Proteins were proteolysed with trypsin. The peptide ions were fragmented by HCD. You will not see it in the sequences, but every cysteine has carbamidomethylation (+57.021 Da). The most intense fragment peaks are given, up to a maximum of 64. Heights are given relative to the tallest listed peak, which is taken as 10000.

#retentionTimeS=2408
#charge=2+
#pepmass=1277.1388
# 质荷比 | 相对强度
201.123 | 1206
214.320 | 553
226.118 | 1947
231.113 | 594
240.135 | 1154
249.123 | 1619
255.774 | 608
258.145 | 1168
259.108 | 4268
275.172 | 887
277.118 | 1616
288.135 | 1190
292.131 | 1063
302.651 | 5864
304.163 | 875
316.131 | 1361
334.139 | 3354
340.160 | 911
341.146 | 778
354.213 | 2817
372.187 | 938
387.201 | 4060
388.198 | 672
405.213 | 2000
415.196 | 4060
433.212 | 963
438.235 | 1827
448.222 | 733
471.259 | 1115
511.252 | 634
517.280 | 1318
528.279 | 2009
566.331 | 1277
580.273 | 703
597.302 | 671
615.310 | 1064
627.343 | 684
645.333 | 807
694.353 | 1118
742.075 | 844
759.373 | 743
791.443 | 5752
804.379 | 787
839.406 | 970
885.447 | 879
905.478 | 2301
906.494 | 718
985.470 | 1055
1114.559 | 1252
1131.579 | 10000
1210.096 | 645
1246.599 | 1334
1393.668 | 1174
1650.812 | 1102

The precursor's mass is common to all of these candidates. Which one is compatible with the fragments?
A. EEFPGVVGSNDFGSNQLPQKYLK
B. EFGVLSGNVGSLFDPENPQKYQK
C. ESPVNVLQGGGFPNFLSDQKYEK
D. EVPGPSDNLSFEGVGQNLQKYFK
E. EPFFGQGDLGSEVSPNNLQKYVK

B

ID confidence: confident
Labelled peaks: 201.123: LS internal, 226.118: PQ internal, 249.123: a2, 258.145: y2-NH3, 259.108: b2-H2O, 275.172: y2, 277.118: b2, 292.131: YQ internal, 304.163: FGV internal, 316.131: b3-H2O, 334.139: b3, 340.160: NPQ internal, 341.146: PEN internal, 354.213: PQK internal, 372.187: LSGN internal, 405.213: a4, 415.196: b4-H2O, 433.212: b4, 438.235: y3, 517.280: PQKY internal, 528.279: b5-H2O, 566.331: y4, 615.310: b6-H2O, 645.333: PQKYQ internal, 694.353: PENPQK internal, 791.443: y6, 804.379: b8, 885.447: b9-H2O, 905.478: y7, 1114.559: y9-NH3, 1131.579: y9, 1246.599: y10, 1393.668: y11, 1650.812: y14